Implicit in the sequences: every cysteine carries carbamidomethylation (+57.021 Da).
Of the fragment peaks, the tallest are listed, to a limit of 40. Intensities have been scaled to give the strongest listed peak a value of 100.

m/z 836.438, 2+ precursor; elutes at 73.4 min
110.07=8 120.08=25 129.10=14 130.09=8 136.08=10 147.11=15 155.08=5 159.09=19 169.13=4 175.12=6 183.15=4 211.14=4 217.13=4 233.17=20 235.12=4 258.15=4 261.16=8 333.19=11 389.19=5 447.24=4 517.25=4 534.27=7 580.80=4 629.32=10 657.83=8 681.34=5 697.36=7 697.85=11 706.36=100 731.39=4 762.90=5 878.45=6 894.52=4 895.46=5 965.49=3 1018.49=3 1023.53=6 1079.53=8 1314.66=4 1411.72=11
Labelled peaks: y1 = 147.11, y2 = 333.19, y3 = 447.24, y4 = 534.27, y5 = 681.34, y7 = 895.46, y8 = 1023.53, y9^2 = 580.80, y10^2 = 629.32, y11 = 1314.66, y11^2 = 657.83, y12 = 1411.72, y12^2 = 706.36, y13^2 = 762.90, b2 = 261.16, b8 = 878.45, y1-18 = 129.10, y1-17 = 130.09, y12-18^2 = 697.36, y12-17^2 = 697.85, a2 = 233.17, internal PG = 155.08, internal LP-28 = 183.15, internal LP = 211.14, internal PH = 235.12, internal PGPH = 389.19, internal PGPHQ = 517.25, immonium H = 110.07, immonium F = 120.08, immonium W = 159.09
Best match: FLPGPHQTLFSNWK
Conf.: 0.99
Modified residues: none
Formula: C81H114N20O19
Theoretical neutral mass: 1670.8569 Da
Source protein: Cytochrome P450 2J2 (CYP2J2, P51589)
Protein positions: 239-252
Species: Homo sapiens
Order taken from the database: none

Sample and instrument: The analysed material came from Homo sapiens. Sample conditions: material: bladder tissue; method: LC-MS/MS, Q Exactive HF. Proteins were proteolysed with trypsin. Which fragmentation method? HCD.